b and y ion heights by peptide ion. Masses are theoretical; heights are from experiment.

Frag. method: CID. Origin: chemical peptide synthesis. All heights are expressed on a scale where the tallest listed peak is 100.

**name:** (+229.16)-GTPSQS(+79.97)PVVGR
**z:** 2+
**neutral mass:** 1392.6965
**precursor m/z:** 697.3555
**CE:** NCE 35
ProductMz | Relative intensity | assignment
----- | ----- | -----
527.330 | 100 | y5
1162.571 | 11 | b9
388.239 | 9 | b2
1006.472 | 9 | y9
232.140 | 7 | y2
331.209 | 7 | y3
1063.502 | 7 | b8
909.419 | 5 | y8
1219.592 | 5 | b10
554.263 | 3 | y10++
572.324 | 3 | b4
287.192 | 2 | b1
503.740 | 2 | y9++
867.381 | 2 | b6
430.277 | 1 | y4
485.292 | 1 | b3
700.383 | 1 | b5
822.387 | 1 | y7
$$$$

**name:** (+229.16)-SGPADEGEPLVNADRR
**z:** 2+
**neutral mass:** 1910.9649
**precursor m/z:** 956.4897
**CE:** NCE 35
ProductMz | Relative intensity | assignment
----- | ----- | -----
657.341 | 100 | b5
1581.759 | 45 | b14
1255.639 | 42 | y11
869.434 | 27 | b15++
972.447 | 23 | b8
1737.860 | 20 | b15
331.220 | 18 | y2
786.383 | 16 | b6
940.532 | 16 | y8
1126.596 | 9 | y10
798.392 | 8 | y15++
628.323 | 5 | y11++
843.480 | 5 | y7
1281.652 | 5 | b11
374.224 | 3 | b2
542.314 | 3 | b4
769.882 | 3 | y14++
1182.584 | 3 | b10
317.202 | 2 | b1
563.802 | 2 | y10++
730.395 | 2 | y6
1395.695 | 2 | b12
470.770 | 1 | y8++
517.284 | 1 | y4
1370.666 | 1 | y12
$$$$

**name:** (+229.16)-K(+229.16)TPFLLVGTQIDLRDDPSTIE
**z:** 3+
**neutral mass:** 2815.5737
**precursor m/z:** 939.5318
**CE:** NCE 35
ProductMz | Relative intensity | assignment
----- | ----- | -----
1136.159 | 100 | b16++
886.540 | 74 | b12++
772.484 | 43 | b10++
629.420 | 41 | b7++
579.886 | 39 | b6++
1045.516 | 36 | y9
523.344 | 23 | b5++
657.931 | 23 | b8++
829.915 | 23 | y15++
1278.725 | 23 | b19++
580.775 | 20 | y10++
829.026 | 20 | b11++
1021.132 | 20 | b14++
1078.646 | 20 | b15++
1160.543 | 20 | y10
1228.202 | 18 | b18++
751.870 | 15 | y13++
1273.627 | 15 | y11
1158.765 | 13 | b6
466.802 | 11 | b4++
546.277 | 11 | y5
708.455 | 11 | b9++
1257.833 | 11 | b7
1559.755 | 11 | y14
688.476 | 8 | b2
587.428 | 5 | b1
780.381 | 5 | y14++
785.529 | 5 | b3
1502.733 | 5 | y13
344.742 | 3 | b2++
637.317 | 3 | y11++
661.304 | 3 | y6
1184.686 | 3 | b17++
1314.855 | 3 | b8
1401.686 | 3 | y12
1658.823 | 3 | y15
701.346 | 2 | y12++
776.331 | 2 | y7
1065.060 | 2 | y19++
1115.584 | 2 | y20++
1771.907 | 2 | y16
$$$$

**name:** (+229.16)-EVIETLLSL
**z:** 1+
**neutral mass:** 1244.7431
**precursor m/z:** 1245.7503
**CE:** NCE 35
ProductMz | Relative intensity | assignment
----- | ----- | -----
1027.624 | 100 | b7
1114.656 | 99 | b8
914.540 | 70 | b6
801.456 | 33 | b5
700.408 | 21 | b4
571.365 | 9 | b3
458.281 | 5 | b2
359.213 | 2 | b1
788.476 | 2 | y7
887.545 | 2 | y8
$$$$

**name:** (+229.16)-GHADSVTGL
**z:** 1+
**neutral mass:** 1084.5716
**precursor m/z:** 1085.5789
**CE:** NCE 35
ProductMz | Relative intensity | assignment
----- | ----- | -----
610.315 | 100 | b4
796.415 | 58 | b6
697.347 | 32 | b5
954.484 | 31 | b8
897.463 | 27 | b7
495.288 | 13 | b3
424.251 | 12 | b2
799.394 | 8 | y8
$$$$

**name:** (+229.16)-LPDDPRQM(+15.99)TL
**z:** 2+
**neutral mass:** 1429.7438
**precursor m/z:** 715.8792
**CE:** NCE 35
ProductMz | Relative intensity | assignment
----- | ----- | -----
670.361 | 100 | b4
761.397 | 84 | y6
555.334 | 7 | b3
343.254 | 5 | b1
1088.504 | 3 | y9
876.424 | 2 | y7
$$$$

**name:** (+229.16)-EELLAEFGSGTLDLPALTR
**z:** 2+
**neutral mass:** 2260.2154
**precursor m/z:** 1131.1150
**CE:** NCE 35
ProductMz | Relative intensity | assignment
----- | ----- | -----
670.425 | 100 | y6
1591.805 | 68 | b13
914.503 | 43 | b6
785.461 | 35 | b5
714.424 | 33 | b4
1347.727 | 33 | y13
1547.806 | 31 | y15
601.339 | 27 | b3
1200.658 | 27 | y12
1476.778 | 26 | b12
488.255 | 24 | b2
1061.572 | 24 | b7
557.341 | 20 | y5
1704.889 | 17 | b14
1660.891 | 15 | y16
1056.605 | 11 | y10
1773.974 | 9 | y17
1143.637 | 8 | y11
1205.625 | 7 | b9
460.288 | 6 | y4
1118.593 | 6 | b8
1903.017 | 6 | y18
359.213 | 5 | b1
1363.694 | 5 | b11
898.536 | 4 | y8
999.583 | 4 | y9
1262.647 | 3 | b10
600.833 | 2 | y12++
1872.979 | 2 | b16
389.251 | 1 | y3
887.491 | 1 | y17++
1986.063 | 1 | b17
$$$$

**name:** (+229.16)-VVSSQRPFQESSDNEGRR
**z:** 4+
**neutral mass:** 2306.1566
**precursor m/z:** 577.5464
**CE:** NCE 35
ProductMz | Relative intensity | assignment
----- | ----- | -----
316.167 | 100 | y5++
838.926 | 63 | b13++
460.713 | 47 | y8++
694.380 | 46 | b10++
711.324 | 42 | y12++
443.769 | 28 | b6++
629.859 | 25 | b9++
565.830 | 21 | b8++
569.272 | 17 | y14+++
960.468 | 17 | b15++
737.896 | 13 | b11++
194.624 | 12 | y3++
515.339 | 12 | b3
329.239 | 11 | b1
428.307 | 11 | b2
631.327 | 11 | y5
307.478 | 9 | y8+++
781.412 | 9 | b12++
730.430 | 8 | b5
895.947 | 8 | b14++
175.119 | 7 | y1
388.242 | 7 | y3
602.371 | 7 | b4
474.552 | 5 | y12+++
525.234 | 5 | y9++
589.263 | 5 | y10++
627.293 | 5 | y16+++
662.797 | 5 | y11++
373.681 | 4 | y6++
517.284 | 4 | y4
526.585 | 4 | y13+++
598.282 | 4 | y15+++
789.374 | 4 | y13++
896.920 | 4 | y15++
988.979 | 4 | b16++
259.146 | 3 | y4++
417.197 | 3 | y7++
492.295 | 3 | b7++
746.354 | 3 | y6
886.531 | 3 | b6
989.970 | 3 | y17++
249.456 | 1 | y6+++
442.201 | 1 | y11+++
$$$$